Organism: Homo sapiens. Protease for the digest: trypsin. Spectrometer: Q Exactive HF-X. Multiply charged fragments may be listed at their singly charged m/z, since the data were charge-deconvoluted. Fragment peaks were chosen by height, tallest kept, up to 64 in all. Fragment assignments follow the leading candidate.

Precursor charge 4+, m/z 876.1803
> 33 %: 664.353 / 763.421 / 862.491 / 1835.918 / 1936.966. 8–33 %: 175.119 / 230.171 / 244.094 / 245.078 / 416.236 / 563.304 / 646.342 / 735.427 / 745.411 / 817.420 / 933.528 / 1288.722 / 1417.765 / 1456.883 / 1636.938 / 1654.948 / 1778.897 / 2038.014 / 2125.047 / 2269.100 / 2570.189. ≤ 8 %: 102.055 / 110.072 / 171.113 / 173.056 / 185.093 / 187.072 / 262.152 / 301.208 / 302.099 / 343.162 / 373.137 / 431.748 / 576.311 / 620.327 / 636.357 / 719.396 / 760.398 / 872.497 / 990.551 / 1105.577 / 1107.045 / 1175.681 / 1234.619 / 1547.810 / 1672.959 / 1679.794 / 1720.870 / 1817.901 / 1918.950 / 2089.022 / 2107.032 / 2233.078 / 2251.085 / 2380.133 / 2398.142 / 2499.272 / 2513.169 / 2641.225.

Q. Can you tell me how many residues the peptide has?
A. 32 residues in total.

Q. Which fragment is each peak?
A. 175.119 y1, 262.152 y2, 576.311 y6, 760.398 y8, 817.420 y9, 1288.722 y11, 1417.765 y12, 1720.870 y15, 301.208 b1, 416.236 b2, 563.304 b3, 664.353 b4, 763.421 b5, 862.491 b6, 933.528 b7, 990.551 b8, 1105.577 b9, 1234.619 b10, 636.357 y11-NH3++, 1817.901 y17-NH3, 1918.950 y18-NH3, 2107.032 y20-NH3, 2251.085 y22-NH3, 2380.133 y23-NH3, 646.342 b4-H2O, 745.411 b5-H2O, 735.427 a5, 171.113 int VA, 173.056 int GD, 185.093 int PS, 187.072 int EG, 244.094 int EN, 245.078 int DE, 302.099 int GDE, 343.162 int VAGD, 373.137 int EEN, 102.055 Imm-E, 230.171 whole tag

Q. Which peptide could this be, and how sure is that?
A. (tmt)-ADFTVVAGDEGSSTTGGSSEENK(tmt)GPSGSAVSR (0.99)